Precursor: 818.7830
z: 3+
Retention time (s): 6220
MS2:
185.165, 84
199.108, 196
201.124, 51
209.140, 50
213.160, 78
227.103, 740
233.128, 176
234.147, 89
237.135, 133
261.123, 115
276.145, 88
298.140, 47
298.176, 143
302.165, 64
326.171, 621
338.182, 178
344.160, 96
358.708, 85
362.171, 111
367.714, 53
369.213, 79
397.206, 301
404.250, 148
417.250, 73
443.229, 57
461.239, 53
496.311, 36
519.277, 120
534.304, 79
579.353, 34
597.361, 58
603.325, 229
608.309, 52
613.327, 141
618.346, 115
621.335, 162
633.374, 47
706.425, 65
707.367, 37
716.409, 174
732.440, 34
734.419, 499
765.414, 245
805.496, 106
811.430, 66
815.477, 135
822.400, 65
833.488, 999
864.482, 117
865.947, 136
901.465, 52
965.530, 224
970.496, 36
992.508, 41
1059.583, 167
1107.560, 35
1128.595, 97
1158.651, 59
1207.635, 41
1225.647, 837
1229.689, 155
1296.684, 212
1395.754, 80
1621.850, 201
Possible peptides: {"HVTPVSLVPEVAPYTVFVDGISK": "99%"}
Molecular formula: C115H180N26O33; Precursor error: +2.7 ppm; Matched intensity: 91%; Cleavages seen: 17 of 22; Measured neutral mass: 2453.327 Da; Order taken from the database: H1-V2, P4-V5, P9-E10, G20-I21, S22-K23
Peak assignments:
833.488  b8
1225.647  y11
227.103  int PE
326.171  int VPE
734.419  b7
397.206  int PEVA
765.414  y7
603.325  b6-18
965.530  y9
1296.684  y12
1621.850  y15
199.108  int TP
338.182  b3
233.128  int PY-28
716.409  b7-18
1059.583  b10
621.335  b6
1229.689  b12
404.250  y4
298.176  int VTP
613.327  y11^2+
815.477  b8-18
237.135  b2
519.277  y5
864.482  y8
261.123  int PY
618.346  y6
362.171  int PYT
805.496  a8
1128.595  y10
344.160  int PYT-18
234.147  y2
358.708  b7-18^2+
185.165  int LV-28
1395.754  y13
534.304  b5
213.160  int LV
417.250  b8^2+
811.430  y15^2+
706.425  a7
302.165  b6-18^2+
1158.651  b11
367.714  b7^2+
461.239  int PYTV
608.309  int PYTVF
201.124  int VT
209.140  a2
1207.635  y11-18
496.311  int PVSLV

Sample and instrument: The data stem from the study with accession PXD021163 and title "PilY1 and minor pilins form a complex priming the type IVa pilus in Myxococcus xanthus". The analysed material came from Myxococcus xanthus DK 1622. The sample: strain: DK1622 derivative. Proteolysis was carried out with trypsin. Acquisition instrument: Q Exactive.